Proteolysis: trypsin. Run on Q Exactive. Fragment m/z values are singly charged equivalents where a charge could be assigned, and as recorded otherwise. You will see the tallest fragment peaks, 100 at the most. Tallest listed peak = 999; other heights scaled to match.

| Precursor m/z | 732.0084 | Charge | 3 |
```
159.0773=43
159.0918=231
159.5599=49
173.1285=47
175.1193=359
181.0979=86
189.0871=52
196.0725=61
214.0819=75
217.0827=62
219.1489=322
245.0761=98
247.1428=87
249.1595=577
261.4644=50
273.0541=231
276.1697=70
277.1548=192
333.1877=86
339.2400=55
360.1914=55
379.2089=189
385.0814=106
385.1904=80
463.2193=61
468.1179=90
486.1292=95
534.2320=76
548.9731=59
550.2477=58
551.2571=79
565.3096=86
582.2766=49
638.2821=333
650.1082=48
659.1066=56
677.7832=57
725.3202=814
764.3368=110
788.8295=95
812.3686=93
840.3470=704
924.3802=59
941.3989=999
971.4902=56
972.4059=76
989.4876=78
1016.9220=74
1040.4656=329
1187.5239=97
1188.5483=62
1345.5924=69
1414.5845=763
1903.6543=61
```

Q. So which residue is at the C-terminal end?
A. Arginine, written R.

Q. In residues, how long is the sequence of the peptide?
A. It contains 19 residues.

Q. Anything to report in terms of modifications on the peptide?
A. Yes, the following: dioxidation on W16.

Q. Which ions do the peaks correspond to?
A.
941.3989	y8
725.3202	y6
840.3470	y7
249.1595	a2
175.1193	y1
638.2821	y5
1040.4656	y9
219.1489	internal FV-CO
159.0918	W immonium
277.1548	b2
1187.5239	y10
247.1428	internal FV
333.1877	y3
551.2571	y4
989.4876	b9-H2O
534.2320	y4-NH3
1345.5924	y12
217.0827	internal TD
463.2193	internal FVTD
924.3802	y8-NH3
360.1914	b3-H2O
189.0871	internal TS
159.0773	internal SA

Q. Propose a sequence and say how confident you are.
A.
1) IYTSPTWSAFVTDSSW[Dioxidation]SAR, probability 90%